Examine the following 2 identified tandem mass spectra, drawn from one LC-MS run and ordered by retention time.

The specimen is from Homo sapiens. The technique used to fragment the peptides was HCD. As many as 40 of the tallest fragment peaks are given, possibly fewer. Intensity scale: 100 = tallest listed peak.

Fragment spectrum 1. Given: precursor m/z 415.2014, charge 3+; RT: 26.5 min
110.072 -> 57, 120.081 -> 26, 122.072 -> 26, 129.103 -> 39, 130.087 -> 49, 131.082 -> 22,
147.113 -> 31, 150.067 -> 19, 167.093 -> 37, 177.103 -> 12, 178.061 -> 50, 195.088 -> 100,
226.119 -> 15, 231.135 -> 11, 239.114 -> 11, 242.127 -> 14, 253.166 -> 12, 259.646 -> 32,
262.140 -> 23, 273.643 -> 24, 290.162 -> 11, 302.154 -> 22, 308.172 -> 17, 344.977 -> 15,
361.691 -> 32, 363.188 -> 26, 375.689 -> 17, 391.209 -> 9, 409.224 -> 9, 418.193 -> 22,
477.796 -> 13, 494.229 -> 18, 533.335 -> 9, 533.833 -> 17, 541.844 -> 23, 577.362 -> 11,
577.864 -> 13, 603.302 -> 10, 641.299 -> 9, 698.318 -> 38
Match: GHLTHGFMTDK
Confidence: 0.99
Elemental formula: C54H82N16O16S | Intensity explained: 64% | Bonds covered: 9 of 10
Annotation:
110.072 -> 57 (imm(H)), 120.081 -> 26 (imm(F)), 122.072 -> 26 (unassigned), 129.103 -> 39 (y1-H2O), 130.087 -> 49 (y1-NH3), 131.082 -> 22 (unassigned),
147.113 -> 31 (y1), 150.067 -> 19 (unassigned), 167.093 -> 37 (a2), 177.103 -> 12 (unassigned), 178.061 -> 50 (unassigned), 195.088 -> 100 (b2),
226.119 -> 15 (unassigned), 231.135 -> 11 (unassigned), 239.114 -> 11 (int. TH), 242.127 -> 14 (unassigned), 253.166 -> 12 (unassigned), 259.646 -> 32 (unassigned),
262.140 -> 23 (y2), 273.643 -> 24 (b5++), 290.162 -> 11 (b3-H2O), 302.154 -> 22 (b6++), 308.172 -> 17 (b3), 344.977 -> 15 (unassigned),
361.691 -> 32 (unassigned), 363.188 -> 26 (y3), 375.689 -> 17 (b7++), 391.209 -> 9 (b4-H2O), 409.224 -> 9 (b4), 418.193 -> 22 (y7++),
477.796 -> 13 (unassigned), 494.229 -> 18 (y4), 533.335 -> 9 (unassigned), 533.833 -> 17 (unassigned), 541.844 -> 23 (unassigned), 577.362 -> 11 (unassigned),
577.864 -> 13 (unassigned), 603.302 -> 10 (b6), 641.299 -> 9 (y5), 698.318 -> 38 (y6)

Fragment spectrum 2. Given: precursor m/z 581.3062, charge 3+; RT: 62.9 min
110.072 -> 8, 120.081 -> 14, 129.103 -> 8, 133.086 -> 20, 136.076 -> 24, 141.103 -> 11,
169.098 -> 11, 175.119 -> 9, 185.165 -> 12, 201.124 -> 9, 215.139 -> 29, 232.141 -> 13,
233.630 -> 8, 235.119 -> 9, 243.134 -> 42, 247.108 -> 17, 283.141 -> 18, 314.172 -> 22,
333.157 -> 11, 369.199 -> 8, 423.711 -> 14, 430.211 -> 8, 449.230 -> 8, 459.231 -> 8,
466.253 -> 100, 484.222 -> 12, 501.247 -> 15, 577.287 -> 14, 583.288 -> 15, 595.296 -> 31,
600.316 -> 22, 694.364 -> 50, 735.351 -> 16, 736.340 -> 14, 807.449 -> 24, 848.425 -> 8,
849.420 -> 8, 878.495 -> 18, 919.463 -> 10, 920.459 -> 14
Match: PANFAVYTALVEPHGR
Confidence: 0.99
Elemental formula: C80H120N22O22 | Intensity explained: 62% | Bonds covered: 12 of 15
Annotation:
110.072 -> 8 (imm(H)), 120.081 -> 14 (imm(F)), 129.103 -> 8 (unassigned), 133.086 -> 20 (unassigned), 136.076 -> 24 (imm(Y)), 141.103 -> 11 (a2),
169.098 -> 11 (b2), 175.119 -> 9 (y1), 185.165 -> 12 (unassigned), 201.124 -> 9 (unassigned), 215.139 -> 29 (unassigned), 232.141 -> 13 (y2),
233.630 -> 8 (y4++), 235.119 -> 9 (int. PH), 243.134 -> 42 (unassigned), 247.108 -> 17 (unassigned), 283.141 -> 18 (b3), 314.172 -> 22 (unassigned),
333.157 -> 11 (int. ANF), 369.199 -> 8 (y3), 423.711 -> 14 (unassigned), 430.211 -> 8 (b4), 449.230 -> 8 (y4-NH3), 459.231 -> 8 (unassigned),
466.253 -> 100 (y4), 484.222 -> 12 (b5-NH3), 501.247 -> 15 (b5), 577.287 -> 14 (y5-H2O), 583.288 -> 15 (b6-NH3), 595.296 -> 31 (y5),
600.316 -> 22 (b6), 694.364 -> 50 (y6), 735.351 -> 16 (unassigned), 736.340 -> 14 (unassigned), 807.449 -> 24 (y7), 848.425 -> 8 (unassigned),
849.420 -> 8 (unassigned), 878.495 -> 18 (unassigned), 919.463 -> 10 (unassigned), 920.459 -> 14 (unassigned)